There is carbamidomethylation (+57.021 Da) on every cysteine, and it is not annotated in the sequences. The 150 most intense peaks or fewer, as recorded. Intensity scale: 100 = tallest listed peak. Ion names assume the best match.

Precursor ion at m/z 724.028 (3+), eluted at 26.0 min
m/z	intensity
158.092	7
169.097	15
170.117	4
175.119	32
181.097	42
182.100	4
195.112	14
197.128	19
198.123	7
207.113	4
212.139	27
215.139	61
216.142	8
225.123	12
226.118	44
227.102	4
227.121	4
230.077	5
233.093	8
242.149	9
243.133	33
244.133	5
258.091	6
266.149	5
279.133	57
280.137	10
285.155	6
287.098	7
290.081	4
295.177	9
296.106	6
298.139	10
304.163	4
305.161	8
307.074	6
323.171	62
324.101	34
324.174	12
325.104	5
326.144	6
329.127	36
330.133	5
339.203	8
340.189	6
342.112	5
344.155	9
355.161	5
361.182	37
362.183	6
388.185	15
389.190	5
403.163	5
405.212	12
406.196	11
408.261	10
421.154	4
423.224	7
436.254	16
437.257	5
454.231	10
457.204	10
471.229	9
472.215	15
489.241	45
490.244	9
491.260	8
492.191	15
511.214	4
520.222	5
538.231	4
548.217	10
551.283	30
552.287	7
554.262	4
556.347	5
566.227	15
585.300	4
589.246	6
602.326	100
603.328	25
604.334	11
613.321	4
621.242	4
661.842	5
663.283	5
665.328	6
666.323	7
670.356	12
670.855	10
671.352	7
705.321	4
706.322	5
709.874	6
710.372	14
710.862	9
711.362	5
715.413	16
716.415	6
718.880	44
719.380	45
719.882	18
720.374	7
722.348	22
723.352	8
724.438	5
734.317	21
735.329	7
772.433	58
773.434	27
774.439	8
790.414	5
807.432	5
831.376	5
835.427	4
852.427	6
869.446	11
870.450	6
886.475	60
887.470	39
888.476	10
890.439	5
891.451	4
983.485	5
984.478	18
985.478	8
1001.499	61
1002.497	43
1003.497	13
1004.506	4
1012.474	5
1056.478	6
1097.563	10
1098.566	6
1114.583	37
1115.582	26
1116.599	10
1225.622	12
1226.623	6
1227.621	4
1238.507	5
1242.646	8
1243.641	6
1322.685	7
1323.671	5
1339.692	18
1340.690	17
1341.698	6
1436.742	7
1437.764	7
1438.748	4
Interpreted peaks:
602.33 y5
323.17 int PPQ
1001.50 y9
215.14 a2
886.48 y8
772.43 y7
719.38 y13²⁺+i
489.24 y4
718.88 y13²⁺
226.12 int PQ
1002.50 y9+i
181.10 y3²⁺
887.47 y8+i
1114.58 y10
361.18 y3
329.13 int CPA
324.10 int YC
243.13 b2
175.12 y1
551.28 int PPQID
773.43 y7+i
1115.58 y10+i
603.33 y5+i
734.32 b6
1339.69 y12
719.88 y13²⁺+2i
984.48 y9-NH3
1340.69 y12+i
436.25 int PPQI
715.41 y6
566.23 b4
472.22 y4-NH3
388.19 b3-H2O
169.10 int PA
492.19 int YCPA
710.37 y13-NH3²⁺
195.11 int PP
1003.50 y9+2i
670.36 y12²⁺
225.12 b2-H2O
324.17 int PPQ+i
1225.62 y11-NH3
869.45 y8-NH3
604.33 y5+2i
406.20 b3
1097.56 y10-NH3
548.22 b4-H2O
670.86 y12²⁺+i
454.23 int PQID
888.48 y8+2i
490.24 y4+i
471.23 y4-H2O
242.15 int QI
344.16 y3-NH3
985.48 y9-NH3+i
339.20 int PQI
774.44 y7+2i
1242.65 y11
491.26 int PAPPQ
216.14 a2+i
198.12 int PQ-CO
552.29 int PPQID+i
158.09 y1-NH3
287.10 int DNG
1322.69 y12-NH3
671.35 y12²⁺+2i
1436.74 y13
709.87 y13-H2O²⁺
296.11 int YC-CO
665.33 int PPQIDN
1098.57 y10-NH3+i
1341.70 y12+2i
1243.64 y11+i
362.18 y3+i
870.45 y8-NH3+i
716.42 y6+i
285.16 int NGI
1226.62 y11-NH3+i
1056.48 b9
258.09 int CP
330.13 int CPA+i
831.38 b7
325.10 int YC+i
706.32 a6
230.08 int DN
983.49 y9-H2O
437.26 int PPQI+i
661.84 y12-NH3²⁺
663.28 b5
389.19 b3-H2O+i
266.15 int PAP
585.30 y5-NH3
227.12 int PQ+i
1004.51 y9+3i
1227.62 y11-NH3+2i
538.23 a4
421.15 int YCP
613.32 y11-NH3²⁺
304.16 y2
Best hit: EIYCPAPPQIDNGIIQGER (very strong)
Calculated mass: 2169.0525 Da | Backbone bonds with an ion: 17 of 18 | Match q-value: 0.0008 | Protein: Complement decay-accelerating factor (CD55, P08174) | Organism: Homo sapiens

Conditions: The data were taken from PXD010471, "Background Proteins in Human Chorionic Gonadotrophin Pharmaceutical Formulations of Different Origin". The sample comes from Homo sapiens. Cleavage enzyme: trypsin. Instrument: Q Exactive (fragmentation by HCD).